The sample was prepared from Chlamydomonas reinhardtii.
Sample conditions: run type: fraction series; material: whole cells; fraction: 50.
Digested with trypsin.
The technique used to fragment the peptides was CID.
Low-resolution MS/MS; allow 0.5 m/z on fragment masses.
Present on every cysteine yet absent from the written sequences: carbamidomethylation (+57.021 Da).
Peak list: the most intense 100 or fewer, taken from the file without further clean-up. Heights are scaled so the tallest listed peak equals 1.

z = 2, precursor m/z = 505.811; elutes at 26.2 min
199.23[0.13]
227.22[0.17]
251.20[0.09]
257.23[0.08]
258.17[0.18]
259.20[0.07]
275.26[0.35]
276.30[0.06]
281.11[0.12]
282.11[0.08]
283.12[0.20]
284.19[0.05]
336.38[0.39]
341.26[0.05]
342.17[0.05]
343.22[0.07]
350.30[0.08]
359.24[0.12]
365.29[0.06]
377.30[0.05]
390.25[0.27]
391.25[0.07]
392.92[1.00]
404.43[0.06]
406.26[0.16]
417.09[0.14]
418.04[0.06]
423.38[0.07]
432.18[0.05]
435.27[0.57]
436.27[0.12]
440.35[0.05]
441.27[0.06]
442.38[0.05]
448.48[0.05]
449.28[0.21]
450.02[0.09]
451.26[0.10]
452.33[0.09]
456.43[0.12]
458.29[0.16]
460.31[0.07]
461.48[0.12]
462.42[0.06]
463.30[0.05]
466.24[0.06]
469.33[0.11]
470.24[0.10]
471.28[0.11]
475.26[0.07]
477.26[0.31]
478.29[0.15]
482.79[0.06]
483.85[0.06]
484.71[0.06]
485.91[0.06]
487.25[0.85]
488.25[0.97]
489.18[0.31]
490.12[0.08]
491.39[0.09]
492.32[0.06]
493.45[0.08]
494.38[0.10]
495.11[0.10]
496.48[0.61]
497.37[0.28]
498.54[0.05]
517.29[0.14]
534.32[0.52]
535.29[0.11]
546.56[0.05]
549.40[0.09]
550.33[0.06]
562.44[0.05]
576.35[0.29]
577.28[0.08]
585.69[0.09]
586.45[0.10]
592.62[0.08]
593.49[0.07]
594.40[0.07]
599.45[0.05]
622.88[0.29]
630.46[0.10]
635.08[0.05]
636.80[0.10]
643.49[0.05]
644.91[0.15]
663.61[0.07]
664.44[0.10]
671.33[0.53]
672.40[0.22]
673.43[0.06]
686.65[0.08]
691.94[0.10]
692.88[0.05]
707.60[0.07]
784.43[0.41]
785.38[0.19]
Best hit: IIIHVPYR
Probability: 99%
Theoretical neutral mass: 1009.6073 Da
Matched intensity: 39%
Bond coverage: 5 of 7
Protein: 40S ribosomal protein S7 (CHLRE_12g498900v5, A8JGI9)
Protein positions: 63-70
Species: Chlamydomonas reinhardtii
Observed mass: 1009.607 Da
Peptide ends: one end was not made by the enzyme
Fragment ions:
- y3 +PYR, 435.27
- y4 +V, 534.32
- y5 +H, 671.33
- y5(2+), 336.38
- y6 +I, 784.43
- y6(2+), 392.92
- b2 +II, 227.22
- b4 +IH, 477.26
- b5 +V, 576.35
- b6 +P, 673.43
- y4-NH3, 517.29
- a2, 199.23
- y7(2+) or a4, 449.28
- p-H2O(2+), 496.48
- y3+i, 436.27
- y4+i, 535.29
- b5+i, 577.28
- y5+i, 672.40
- y6+i, 785.38